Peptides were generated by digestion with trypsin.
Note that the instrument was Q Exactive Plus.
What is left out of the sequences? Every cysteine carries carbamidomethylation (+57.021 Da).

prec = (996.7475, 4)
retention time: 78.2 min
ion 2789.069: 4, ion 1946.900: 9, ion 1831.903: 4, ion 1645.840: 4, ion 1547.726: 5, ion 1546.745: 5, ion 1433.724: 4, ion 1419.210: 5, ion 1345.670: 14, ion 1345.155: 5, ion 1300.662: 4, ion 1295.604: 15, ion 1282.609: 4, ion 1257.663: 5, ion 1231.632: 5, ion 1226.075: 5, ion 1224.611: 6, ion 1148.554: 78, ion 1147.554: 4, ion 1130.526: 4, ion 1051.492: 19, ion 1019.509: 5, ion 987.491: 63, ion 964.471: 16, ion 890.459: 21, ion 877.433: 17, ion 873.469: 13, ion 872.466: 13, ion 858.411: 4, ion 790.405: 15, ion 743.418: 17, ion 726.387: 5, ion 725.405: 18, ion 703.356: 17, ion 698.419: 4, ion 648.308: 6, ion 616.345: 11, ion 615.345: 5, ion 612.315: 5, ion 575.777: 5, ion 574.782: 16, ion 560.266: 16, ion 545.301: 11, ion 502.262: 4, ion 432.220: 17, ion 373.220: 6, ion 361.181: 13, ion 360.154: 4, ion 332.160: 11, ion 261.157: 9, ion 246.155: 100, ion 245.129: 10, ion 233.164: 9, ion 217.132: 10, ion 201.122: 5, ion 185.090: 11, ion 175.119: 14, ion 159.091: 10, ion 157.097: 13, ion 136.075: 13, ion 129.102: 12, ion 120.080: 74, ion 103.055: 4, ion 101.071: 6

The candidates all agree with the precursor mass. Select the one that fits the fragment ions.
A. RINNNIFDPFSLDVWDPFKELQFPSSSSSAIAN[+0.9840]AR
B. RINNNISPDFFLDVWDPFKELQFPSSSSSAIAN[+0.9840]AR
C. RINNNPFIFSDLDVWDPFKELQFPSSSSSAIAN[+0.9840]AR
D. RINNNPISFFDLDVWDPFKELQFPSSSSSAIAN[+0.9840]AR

Answer A: RINNNIFDPFSLDVWDPFKELQFPSSSSSAIAN[+0.9840]AR.

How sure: 0.99
Explained peaks: 246.155 [y2] | 1148.554 [y12] | 120.080 [imm(F)] | 987.491 [b8] | 1051.492 [y11] | 725.405 [b6] | 877.433 [y9] | 432.220 [y4] | 703.356 [y7] | 560.266 [internal PFSLD] | 964.471 [y10] | 574.782 [y12^2+] | 790.405 [y8] | 1295.604 [y13] | 175.119 [y1] | 873.469 [b7 iso1] | 361.181 [y3] | 872.466 [b7] | 157.097 [internal PS-CO] | 616.345 [y6] | 545.301 [y5] | 185.090 [internal PS] | 332.160 [internal PFS] | 217.132 [internal PF-CO] | 245.129 [internal PF] | 159.091 [imm(W)] | 233.164 [internal IF-CO] | 261.157 [internal IF] | 1946.900 [b16] | 648.308 [y13^2+] | 373.220 [internal PFK] | 1224.611 [b20^2+] | 101.071 [imm(Q)] | 201.122 [internal SL] | 1019.509 [y19^2+] | 612.315 [b5] | 1345.155 [b22^2+] | 1231.632 [b10] | 1547.726 [y28-H2O^2+] | 1546.745 [b13] | 615.345 [internal PFKEL] | 1130.526 [y12-H2O] | 502.262 [internal PFKE] | 360.154 [internal FDP] | 1831.903 [b15] | 1300.662 [b11-H2O] | 1645.840 [b14]